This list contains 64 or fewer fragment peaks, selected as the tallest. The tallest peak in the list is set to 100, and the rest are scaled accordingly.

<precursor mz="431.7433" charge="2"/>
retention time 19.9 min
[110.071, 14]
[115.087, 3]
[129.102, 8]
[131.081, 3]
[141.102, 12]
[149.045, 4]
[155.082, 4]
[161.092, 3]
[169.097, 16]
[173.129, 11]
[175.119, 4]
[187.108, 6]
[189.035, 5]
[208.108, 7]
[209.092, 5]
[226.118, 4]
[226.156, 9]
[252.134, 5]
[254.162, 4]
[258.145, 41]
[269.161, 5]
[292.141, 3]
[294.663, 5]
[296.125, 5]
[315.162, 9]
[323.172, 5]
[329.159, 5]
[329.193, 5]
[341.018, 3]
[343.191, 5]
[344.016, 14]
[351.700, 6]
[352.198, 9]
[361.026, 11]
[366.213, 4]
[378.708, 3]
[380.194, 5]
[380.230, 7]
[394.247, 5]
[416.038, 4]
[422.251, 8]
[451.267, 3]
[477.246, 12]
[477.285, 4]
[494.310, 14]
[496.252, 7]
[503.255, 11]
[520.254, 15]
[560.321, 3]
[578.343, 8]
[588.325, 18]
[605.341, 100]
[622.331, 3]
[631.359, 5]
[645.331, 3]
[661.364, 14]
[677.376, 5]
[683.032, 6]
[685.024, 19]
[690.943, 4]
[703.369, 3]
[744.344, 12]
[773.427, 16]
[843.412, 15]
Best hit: KPGPPQPAA (confidence 99%)
Modifications: none
Molecular formula: C39H63N11O11
Calculated monoisotopic mass: 861.4709 Da
Intensity explained: 38%
Backbone bonds with an ion: 6 of 8
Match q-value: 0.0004
Protein: Nuclear envelope pore membrane protein POM 121 (POM121, Q96HA1)
Residues: 143-151
Neutral mass: 861.472 Da
Order not shown by the fragments: K1-P2, G3-P4
Annotated peaks:
- 161.092: y2
- 258.145: y3
- 226.156: b2
- 380.230: b4
- 477.285: b5
- 605.341: b6
- 351.700: b7++
- 773.427: b8
- 294.663: b6-NH3++
- 343.191: b7-NH3++
- 378.708: b8-NH3++
- 252.134: int. PGP
- 323.172: int. PPQ
- 380.194: int. GPPQ
- 477.246: int. PGPPQ

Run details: The sample was obtained from Homo sapiens. These peptides were analyzed without prior protease digestion. Recorded on Orbitrap Ascend.